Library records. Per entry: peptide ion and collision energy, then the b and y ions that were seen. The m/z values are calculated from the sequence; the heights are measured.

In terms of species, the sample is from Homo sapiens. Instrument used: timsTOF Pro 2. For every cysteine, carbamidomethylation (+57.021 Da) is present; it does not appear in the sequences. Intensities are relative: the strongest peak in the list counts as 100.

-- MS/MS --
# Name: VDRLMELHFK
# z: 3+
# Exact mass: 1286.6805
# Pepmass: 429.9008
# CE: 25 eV
m/z | INTENSITY | Annotation
---: | ---: | ---:
294.181 | 48.12 | y2
371.204 | 20.89 | b3
431.240 | 27.93 | y3
484.288 | 15.03 | b4
497.761 | 40.84 | b8^2+
537.300 | 23.24 | y8^2+
544.324 | 17.83 | y4
594.813 | 100.00 | y9^2+
615.328 | 22.30 | b5
673.367 | 21.83 | y5
744.371 | 42.97 | b6
804.407 | 32.40 | y6
857.455 | 19.96 | b7
917.491 | 18.31 | y7

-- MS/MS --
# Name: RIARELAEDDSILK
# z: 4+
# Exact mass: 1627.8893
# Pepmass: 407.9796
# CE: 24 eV
m/z | INTENSITY | Annotation
---: | ---: | ---:
373.281 | 78.76 | y3
405.751 | 100.00 | b7^2+
460.313 | 43.14 | y4
470.272 | 96.58 | b8^2+
527.786 | 90.43 | b9^2+
585.299 | 93.16 | b10^2+
628.815 | 91.11 | b11^2+
690.367 | 67.82 | y6

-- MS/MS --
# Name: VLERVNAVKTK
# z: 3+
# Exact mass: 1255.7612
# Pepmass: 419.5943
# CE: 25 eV
m/z | INTENSITY | Annotation
---: | ---: | ---:
248.160 | 9.02 | y2
376.255 | 6.02 | y3
441.264 | 5.51 | b8^2+
458.290 | 1.99 | y8^2+
475.324 | 4.43 | y4
498.303 | 4.88 | b4
522.812 | 59.57 | y9^2+
546.361 | 6.07 | y5
579.354 | 100.00 | y10^2+
660.404 | 4.20 | y6
711.415 | 5.00 | b6
759.472 | 4.26 | y7
782.452 | 19.58 | b7
881.520 | 2.38 | b8

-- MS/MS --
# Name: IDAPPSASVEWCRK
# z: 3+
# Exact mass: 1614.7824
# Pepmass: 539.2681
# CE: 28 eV
m/z | INTENSITY | Annotation
---: | ---: | ---:
229.118 | 100.00 | b2
463.245 | 45.80 | y3
581.293 | 70.51 | b6
610.298 | 67.38 | y10^2+
649.324 | 33.69 | y4
652.330 | 48.41 | b7
658.824 | 67.38 | y11^2+
694.343 | 49.46 | y12^2+
739.362 | 27.37 | b8
751.856 | 47.90 | y13^2+
964.467 | 39.99 | y7
967.473 | 23.68 | b10
1122.536 | 48.95 | y9

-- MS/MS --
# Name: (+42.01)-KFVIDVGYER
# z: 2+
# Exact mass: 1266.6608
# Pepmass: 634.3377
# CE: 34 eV
m/z | INTENSITY | Annotation
---: | ---: | ---:
304.162 | 43.70 | y2
467.225 | 85.64 | y3
530.334 | 61.67 | b4
744.429 | 56.88 | b6
801.451 | 58.11 | b7
851.426 | 49.71 | y7
964.514 | 100.00 | b8
1093.556 | 17.97 | b9
1097.563 | 38.92 | y9

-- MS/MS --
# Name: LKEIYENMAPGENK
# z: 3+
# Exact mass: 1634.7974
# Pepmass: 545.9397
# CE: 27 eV
m/z | INTENSITY | Annotation
---: | ---: | ---:
261.156 | 11.66 | y2
272.640 | 39.99 | y5^2+
388.713 | 33.89 | b6^2+
390.198 | 20.56 | y3
445.735 | 31.10 | b7^2+
447.220 | 33.06 | y4
484.313 | 26.39 | b4
511.255 | 24.17 | b8^2+
544.273 | 100.00 | y5
546.773 | 5.83 | b9^2+
576.753 | 30.27 | y10^2+
615.310 | 53.61 | y6
633.295 | 32.79 | y11^2+
647.376 | 21.95 | b5
746.350 | 49.17 | y7
776.419 | 16.94 | b6
860.393 | 18.05 | y8
890.462 | 40.84 | b7
989.436 | 20.28 | y9
1021.502 | 7.50 | b8
1092.539 | 9.17 | b9
1152.499 | 5.55 | y10

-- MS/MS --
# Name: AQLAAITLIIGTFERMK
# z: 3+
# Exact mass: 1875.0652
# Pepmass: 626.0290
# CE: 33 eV
m/z | INTENSITY | Annotation
---: | ---: | ---:
313.187 | 100.00 | b3
384.224 | 5.52 | b4
434.721 | 87.11 | y7^2+
491.263 | 55.22 | y8^2+
563.297 | 40.50 | y4
568.345 | 34.35 | b6
604.347 | 47.24 | y10^2+
654.871 | 60.11 | y11^2+
669.393 | 63.18 | b7
710.365 | 41.11 | y5
711.413 | 92.04 | y12^2+
746.931 | 63.82 | y13^2+
782.450 | 68.12 | y14^2+
782.477 | 12.88 | b8
811.413 | 52.78 | y6
838.992 | 98.78 | y15^2+
868.435 | 98.78 | y7
981.519 | 92.63 | y8
1094.603 | 38.04 | y9
1207.687 | 7.36 | y10
1308.734 | 22.08 | y11